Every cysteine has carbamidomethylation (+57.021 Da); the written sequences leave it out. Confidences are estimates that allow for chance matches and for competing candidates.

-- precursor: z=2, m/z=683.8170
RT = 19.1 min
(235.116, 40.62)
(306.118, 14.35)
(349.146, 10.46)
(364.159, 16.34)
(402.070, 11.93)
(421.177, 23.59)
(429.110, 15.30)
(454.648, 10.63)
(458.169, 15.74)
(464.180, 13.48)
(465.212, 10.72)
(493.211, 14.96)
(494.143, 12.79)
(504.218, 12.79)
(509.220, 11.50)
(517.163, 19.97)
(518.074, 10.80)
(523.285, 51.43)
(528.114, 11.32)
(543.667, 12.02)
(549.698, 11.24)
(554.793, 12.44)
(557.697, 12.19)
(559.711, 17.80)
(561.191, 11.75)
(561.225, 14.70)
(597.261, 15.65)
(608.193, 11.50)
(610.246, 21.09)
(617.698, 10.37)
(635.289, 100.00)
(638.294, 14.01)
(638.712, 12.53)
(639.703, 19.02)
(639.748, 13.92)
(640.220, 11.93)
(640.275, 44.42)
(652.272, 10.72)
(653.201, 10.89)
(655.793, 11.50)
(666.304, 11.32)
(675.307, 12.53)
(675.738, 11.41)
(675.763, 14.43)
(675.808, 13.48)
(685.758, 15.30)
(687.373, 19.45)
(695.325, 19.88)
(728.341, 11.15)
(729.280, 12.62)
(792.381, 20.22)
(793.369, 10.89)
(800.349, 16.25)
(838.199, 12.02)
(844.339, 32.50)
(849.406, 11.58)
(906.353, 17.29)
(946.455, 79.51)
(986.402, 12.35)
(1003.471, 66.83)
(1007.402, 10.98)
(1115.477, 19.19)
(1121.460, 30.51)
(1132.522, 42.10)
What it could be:
1. PHEGPGPGDYNVK (0.99)
Modified residues: none | Molecular formula: C60H87N17O20 | Intensity explained: 50% | Bond coverage: 10 of 12 | Observed mass: 1365.619 Da | Specificity: one end was not made by the enzyme | Order not fixed by the main ion series: G8-D9, V12-K13
Identified fragments:
- 235.116: b(2)
- 364.159: b(3)
- 421.177: b(4)
- 465.212: y(9)-17^2+
- 504.218: b(10)^2+
- 523.285: y(4)
- 561.225: b(11)^2+
- 635.289: y(12)^2+
- 675.307: p-17^2+
- 675.808: p-17^2+ 13C
- 695.325: y(6)
- 792.381: y(7)
- 844.339: b(9)
- 849.406: y(8)
- 946.455: y(9)
- 1003.471: y(10)
- 1007.402: b(10)
- 1115.477: y(11)-17
- 1121.460: b(11)
- 1132.522: y(11)

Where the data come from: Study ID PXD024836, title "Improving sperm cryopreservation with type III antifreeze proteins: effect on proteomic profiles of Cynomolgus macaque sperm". The sample: organism: Macaca fascicularis; material: sperm. Proteins were cut into peptides with trypsin. Mass spectrometer: timsTOF Pro.